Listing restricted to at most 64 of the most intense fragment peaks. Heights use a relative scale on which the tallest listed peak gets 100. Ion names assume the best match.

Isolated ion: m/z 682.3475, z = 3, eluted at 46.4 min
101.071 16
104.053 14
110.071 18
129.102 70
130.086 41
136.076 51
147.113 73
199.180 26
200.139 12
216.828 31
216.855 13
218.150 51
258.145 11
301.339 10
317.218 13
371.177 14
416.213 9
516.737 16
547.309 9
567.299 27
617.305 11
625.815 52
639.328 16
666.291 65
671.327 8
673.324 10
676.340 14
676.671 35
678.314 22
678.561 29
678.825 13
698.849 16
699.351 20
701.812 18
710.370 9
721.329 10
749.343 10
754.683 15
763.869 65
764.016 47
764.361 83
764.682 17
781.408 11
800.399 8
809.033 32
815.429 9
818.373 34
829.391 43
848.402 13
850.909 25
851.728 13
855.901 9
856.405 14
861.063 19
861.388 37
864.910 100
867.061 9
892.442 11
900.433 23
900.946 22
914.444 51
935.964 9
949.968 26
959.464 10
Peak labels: 147.113 y1 +K | 218.150 y2 +A | 317.218 y3 +V | 639.328 y16+++ | 625.815 b10++ | 699.351 b11++ +F | 763.869 b12++ +E | 829.391 b13++ +M | 864.910 b14++ +A | 914.444 b15++ +V | 949.968 b16++ +A | 129.102 y1-H2O | 130.086 y1-NH3 | 200.139 y2-H2O | 617.305 b10-NH3++ | 855.901 b14-H2O++ | 676.340 prec-H2O+++ | 676.671 prec-NH3+++ | 101.071 Imm-Q | 104.053 Imm-M | 110.071 Imm-H | 856.405 b14-H2O++ 13C
Candidate: ERRVHVTQEDFEMAVAK
Chance of being right: 0.90
Modifications: none
Matched intensity: 47%
Cleavages seen: 8 of 16
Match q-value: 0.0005
From protein: 26S proteasome regulatory subunit 8 (Psmc5, P62196)
Position in protein: 373-389
Protein's organism: Mus musculus
Neutral mass: 2044.021 Da
Residues whose order the peaks leave open: R2-D10

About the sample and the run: Organism: Mus musculus. Sample details: strain: C57BL/10J; extract: SDS lysate, MED FASP LysC and trypsin digest. The protease used was trypsin. Spectra from Q Exactive HF, fragmentation method HCD.